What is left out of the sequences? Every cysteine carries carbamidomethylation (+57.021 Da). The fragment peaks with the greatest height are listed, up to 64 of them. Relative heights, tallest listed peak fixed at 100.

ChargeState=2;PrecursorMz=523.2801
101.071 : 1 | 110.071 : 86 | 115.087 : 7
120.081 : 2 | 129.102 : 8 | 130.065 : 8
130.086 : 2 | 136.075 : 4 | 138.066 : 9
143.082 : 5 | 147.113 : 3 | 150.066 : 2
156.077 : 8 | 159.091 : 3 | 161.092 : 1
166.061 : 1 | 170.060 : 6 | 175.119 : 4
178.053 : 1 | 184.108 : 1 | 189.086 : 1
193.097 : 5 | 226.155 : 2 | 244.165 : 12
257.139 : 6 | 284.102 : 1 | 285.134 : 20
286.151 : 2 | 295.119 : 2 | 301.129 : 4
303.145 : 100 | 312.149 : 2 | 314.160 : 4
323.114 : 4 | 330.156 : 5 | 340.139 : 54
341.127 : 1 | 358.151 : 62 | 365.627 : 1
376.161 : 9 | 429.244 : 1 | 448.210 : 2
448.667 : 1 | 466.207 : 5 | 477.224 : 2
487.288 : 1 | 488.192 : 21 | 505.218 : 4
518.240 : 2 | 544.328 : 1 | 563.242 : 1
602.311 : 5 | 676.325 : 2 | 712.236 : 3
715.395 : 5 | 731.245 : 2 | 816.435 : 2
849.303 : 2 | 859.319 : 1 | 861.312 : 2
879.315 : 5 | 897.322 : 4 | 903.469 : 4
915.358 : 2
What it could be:
1. AASTLDSGVPK (strong, 90%)
Chemical formula: C44H76N12O17
Precursor mass error: +0.5 ppm
Source protein: Immunoglobulin kappa chain variable 9-124 (Igkv9-124, A0A0G2JDR3)
Location: 72-82
Species: Mus musculus
Observed mass: 1044.546 Da
Peptide ends: one end was not made by the enzyme
Stretches of unproven order: S7-V9
Fragment assignments: y1+ = 147.113, y2+ = 244.165, y5+ = 487.288, y6+ = 602.311, y7+ = 715.395, y8+ = 816.435, y9+ = 903.469, b2+ = 143.082, y1-H2O+ = 129.102, y1-NH3+ = 130.086, y2-H2O+ = 226.155, a2+ = 115.087

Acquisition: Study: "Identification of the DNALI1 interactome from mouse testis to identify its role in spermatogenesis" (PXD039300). Taxonomy: Mus musculus. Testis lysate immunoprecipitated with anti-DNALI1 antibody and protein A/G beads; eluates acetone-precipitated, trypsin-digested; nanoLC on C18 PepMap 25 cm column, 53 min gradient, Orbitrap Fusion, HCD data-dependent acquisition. Experimental condition: material: testis; genotype: wild type; treatment: anti-DNALI1 immunoprecipitation; extract: anti-DNALI1 immunoprecipitate; method: Orbitrap Fusion HCD DDA. Digestion: trypsin. Fragments with a clear isotope pattern were recalculated as singly charged ions.